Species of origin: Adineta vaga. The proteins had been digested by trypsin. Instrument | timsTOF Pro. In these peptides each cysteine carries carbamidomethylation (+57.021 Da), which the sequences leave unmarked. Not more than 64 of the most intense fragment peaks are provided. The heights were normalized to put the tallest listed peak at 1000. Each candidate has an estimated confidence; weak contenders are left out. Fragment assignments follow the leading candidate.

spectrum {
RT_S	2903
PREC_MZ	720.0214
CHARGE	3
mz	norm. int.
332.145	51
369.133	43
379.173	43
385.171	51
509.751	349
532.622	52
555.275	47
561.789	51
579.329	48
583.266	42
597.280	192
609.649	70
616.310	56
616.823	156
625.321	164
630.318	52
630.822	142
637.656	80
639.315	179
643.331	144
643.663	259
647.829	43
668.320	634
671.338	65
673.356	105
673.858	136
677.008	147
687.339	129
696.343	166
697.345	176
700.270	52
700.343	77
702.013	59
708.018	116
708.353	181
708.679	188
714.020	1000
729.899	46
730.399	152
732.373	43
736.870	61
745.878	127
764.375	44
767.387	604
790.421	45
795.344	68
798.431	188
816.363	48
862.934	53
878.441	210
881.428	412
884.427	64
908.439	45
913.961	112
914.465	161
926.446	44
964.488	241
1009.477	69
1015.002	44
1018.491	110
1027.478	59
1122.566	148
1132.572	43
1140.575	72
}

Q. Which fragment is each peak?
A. 332.145 = b3; 369.133 = internal-ACH; 385.171 = b4-H2O; 509.751 = y8^2; 561.789 = b10-H2O^2; 597.280 = y4; 616.823 = y10^2; 630.318 = b11-H2O^2; 639.315 = b11^2; 643.331 = y16^3; 643.663 = y16^3 iso1; 668.320 = y5; 673.356 = y11^2; 673.858 = y11^2 iso1; 677.008 = y17^3; 687.339 = b12-H2O^2; 696.343 = b12^2; 700.270 = b6; 714.020 = prec-H2O^3; 729.899 = y12^2; 736.870 = b13-H2O^2; 745.878 = b13^2; 767.387 = y6; 795.344 = b7-H2O; 798.431 = y13^2; 862.934 = b15^2; 878.441 = y14^2; 881.428 = y7; 908.439 = b8-H2O; 913.961 = y15^2; 914.465 = y15^2 iso1; 926.446 = b8; 964.488 = y16^2; 1009.477 = b9-H2O; 1015.002 = y17^2; 1018.491 = y8; 1027.478 = b9; 1122.566 = b10-H2O; 1140.575 = b10

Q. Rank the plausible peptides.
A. ETTACHLLTIHNVAYQMR - 99%